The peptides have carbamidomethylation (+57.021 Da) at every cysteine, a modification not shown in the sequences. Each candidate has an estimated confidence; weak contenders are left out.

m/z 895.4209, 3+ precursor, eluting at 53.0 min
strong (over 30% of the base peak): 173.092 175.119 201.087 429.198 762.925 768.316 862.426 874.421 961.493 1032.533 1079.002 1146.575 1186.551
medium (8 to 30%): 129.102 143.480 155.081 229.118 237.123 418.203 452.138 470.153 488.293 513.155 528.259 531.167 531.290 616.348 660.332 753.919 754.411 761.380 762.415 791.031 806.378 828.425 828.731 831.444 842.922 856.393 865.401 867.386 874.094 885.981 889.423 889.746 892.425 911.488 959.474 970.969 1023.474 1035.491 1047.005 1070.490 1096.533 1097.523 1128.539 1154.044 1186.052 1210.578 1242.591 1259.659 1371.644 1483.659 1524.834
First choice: AELDVSESELKDMTIMM(+15.99)EQGQKR (confidence 90%) / AELDVSESELKDMTIM(+15.99)MEQGQKR (confidence 10%)
Modified residues: oxidation on M17; Molecular formula: C109H186N30O42S3; Calculated mass: 2683.2503 Da; Matched intensity: 48%; Bond coverage: 13 of 22; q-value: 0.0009; Protein: Chromosome condensation protein dpy-27 (dpy-27, P48996); Position in protein: 506-528; Taxon: Caenorhabditis elegans; Residues the ladder does not order: A1-E2, S8-L10, D12-I15, M17-E18, G20-K22
Explained peaks under the best match: 173.092 a2, 175.119 y1, 201.087 b2, 429.198 b4, 488.293 y4, 528.259 b5, 616.348 y5, 791.031 y20^3+, 806.378 y13^2+, 828.731 y21^3+, 874.094 precursor-CH4SO^3+, 874.421 y7-H2O, 889.423 precursor-H2O^3+, 889.746 precursor-NH3^3+, 892.425 y7, 959.474 y8-CH4SO, 970.969 y16^2+, 1023.474 y8, 1035.491 y17^2+, 1047.005 y18-CH4SO^2+, 1070.490 y18-NH3^2+, 1079.002 y18^2+, 1096.533 y19-CH4SO^2+, 1128.539 y19^2+, 1154.044 y20-CH4SO^2+, 1186.052 y20^2+, 1186.551 y20^2+ 13C, 1242.591 y21^2+, 1483.659 y12

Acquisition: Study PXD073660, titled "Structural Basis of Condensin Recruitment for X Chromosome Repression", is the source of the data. The sample was obtained from Caenorhabditis elegans. Sample conditions: treatment: BS3 cross-linking; dose: 0.5 mM BS3; extract: in-gel trypsin digest of cross-linked bands. Digest: trypsin. Instrument of acquisition: Orbitrap Ascend.